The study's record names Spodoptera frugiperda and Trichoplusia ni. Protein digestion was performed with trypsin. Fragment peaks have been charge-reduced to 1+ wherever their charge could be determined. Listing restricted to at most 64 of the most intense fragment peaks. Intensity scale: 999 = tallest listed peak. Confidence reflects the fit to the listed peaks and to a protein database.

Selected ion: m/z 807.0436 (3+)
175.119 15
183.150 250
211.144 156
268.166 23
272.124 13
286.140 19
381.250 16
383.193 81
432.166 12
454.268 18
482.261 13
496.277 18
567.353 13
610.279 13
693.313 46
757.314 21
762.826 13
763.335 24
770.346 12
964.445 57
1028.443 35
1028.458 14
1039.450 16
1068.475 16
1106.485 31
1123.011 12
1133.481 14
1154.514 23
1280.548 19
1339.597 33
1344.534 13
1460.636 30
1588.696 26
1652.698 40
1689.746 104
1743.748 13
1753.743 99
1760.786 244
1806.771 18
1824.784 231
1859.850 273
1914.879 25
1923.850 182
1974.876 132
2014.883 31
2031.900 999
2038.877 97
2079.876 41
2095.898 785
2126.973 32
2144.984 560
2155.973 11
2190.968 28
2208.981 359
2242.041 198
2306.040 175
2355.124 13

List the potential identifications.
LPIGDVATQYFADRDM[Oxidation]FC[Carbamidomethyl]AGR
Certainty: 0.99

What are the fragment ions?
- 175.12: y1
- 610.28: y5
- 757.31: y6
- 1028.44: y8
- 762.83: y12++
- 1652.70: y13
- 1753.74: y14
- 1824.78: y15
- 1923.85: y16
- 2038.88: y17
- 2095.90: y18
- 2208.98: y19
- 2306.04: y20
- 211.14: b2
- 381.25: b4
- 496.28: b5
- 1123.01: b20++
- 693.31: y6-CH4SO
- 964.45: y8-CH4SO
- 1460.64: y12-CH4SO
- 1588.70: y13-CH4SO
- 1689.75: y14-CH4SO
- 1760.79: y15-CH4SO
- 1806.77: y15-H2O
- 1859.85: y16-CH4SO
- 1974.88: y17-CH4SO
- 2031.90: y18-CH4SO
- 1039.45: y18-H2O++
- 2144.98: y19-CH4SO
- 2190.97: y19-H2O
- 2242.04: y20-CH4SO
- 183.15: a2
- 268.17: int PIG
- 272.12: int GDV
- 286.14: int IGD
- 383.19: int PIGD
- 482.26: int PIGDV
- 763.34: y12++ isotope

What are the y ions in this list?
y1, y5, y6, y8, y12, y13, y14, y15, y16, y17, y18, y19 and y20.

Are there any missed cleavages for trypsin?
It contains 1, located after R14.